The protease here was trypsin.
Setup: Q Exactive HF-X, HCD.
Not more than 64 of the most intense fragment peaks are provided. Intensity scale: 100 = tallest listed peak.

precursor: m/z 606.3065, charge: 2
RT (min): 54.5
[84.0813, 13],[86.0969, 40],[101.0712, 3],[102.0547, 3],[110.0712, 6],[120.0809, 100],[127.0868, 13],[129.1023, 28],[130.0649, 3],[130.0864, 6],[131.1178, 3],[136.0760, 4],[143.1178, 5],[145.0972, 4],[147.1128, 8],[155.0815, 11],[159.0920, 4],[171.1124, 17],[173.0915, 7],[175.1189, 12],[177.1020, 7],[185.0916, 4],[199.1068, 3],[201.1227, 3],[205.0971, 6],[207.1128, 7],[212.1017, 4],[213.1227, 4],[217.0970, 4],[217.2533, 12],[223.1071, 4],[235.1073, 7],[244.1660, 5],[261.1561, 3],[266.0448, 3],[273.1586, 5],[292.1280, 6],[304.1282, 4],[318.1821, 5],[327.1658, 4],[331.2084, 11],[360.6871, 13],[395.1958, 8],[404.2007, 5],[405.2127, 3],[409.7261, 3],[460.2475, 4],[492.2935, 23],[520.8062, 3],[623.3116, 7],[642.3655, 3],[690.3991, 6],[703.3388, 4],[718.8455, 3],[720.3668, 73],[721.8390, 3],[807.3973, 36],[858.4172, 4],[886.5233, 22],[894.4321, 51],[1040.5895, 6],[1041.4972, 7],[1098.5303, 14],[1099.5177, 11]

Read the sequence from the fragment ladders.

In neutral form, the 2+ precursor at m/z 606.3065 has a mass of 1210.598 Da.

y series | from C-terminus | start H2O + H+ (19.018):
y1 175.1189: +156.1011 = R
y 331.2084: +156.0895 = a gap, perhaps R, or G + V
y 460.2475: +129.0391 = E
y 623.3116: +163.0641 = Y
y 720.3668: +97.0552 = P
y 807.3973: +87.0305 = S
y 894.4321: +87.0348 = S
y 1041.4972: +147.0651 = F
y 1098.5303: +57.0331 = G
Last y -> MH+ (whole peptide): 113.08 = L/I

In the b series, reading runs from the N-terminus and begins at a proton (1.007):
b2 171.1124: +170.1051 = a gap, perhaps A + V, or G + L/I
b3 318.1821: +147.0697 = F
b4 405.2127: +87.0306 = S

Putting the steps together: LGFSSPYE[gap 156.0895]R. This is not a full sequence. L = Leu or Ile.

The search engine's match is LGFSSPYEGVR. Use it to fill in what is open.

- GV: calculated 156.090, observed 156.0895
Its calculated mass is 1210.598 Da, and the precursor gives 1210.598.

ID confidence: firm, 99%
Matched peaks: 175.1189 -> y(1), 331.2084 -> y(3), 460.2475 -> y(4), 623.3116 -> y(5), 720.3668 -> y(6), 360.6871 -> y(6)^2+, 807.3973 -> y(7), 404.2007 -> y(7)^2+, 894.4321 -> y(8), 1041.4972 -> y(9), 1098.5303 -> y(10), 171.1124 -> b(2), 318.1821 -> b(3), 405.2127 -> b(4), 703.3388 -> y(6)-17, 395.1958 -> y(7)-18^2+, 143.1178 -> a(2), 177.1020 -> int GF-28, 185.0916 -> int SP, 205.0971 -> int GF, 207.1128 -> int FS-28, 217.0970 -> int FS-18, 235.1073 -> int FS, 292.1280 -> int GFS, 86.0969 -> imm(L/I), 102.0547 -> imm(E), 120.0809 -> imm(F), 136.0760 -> imm(Y)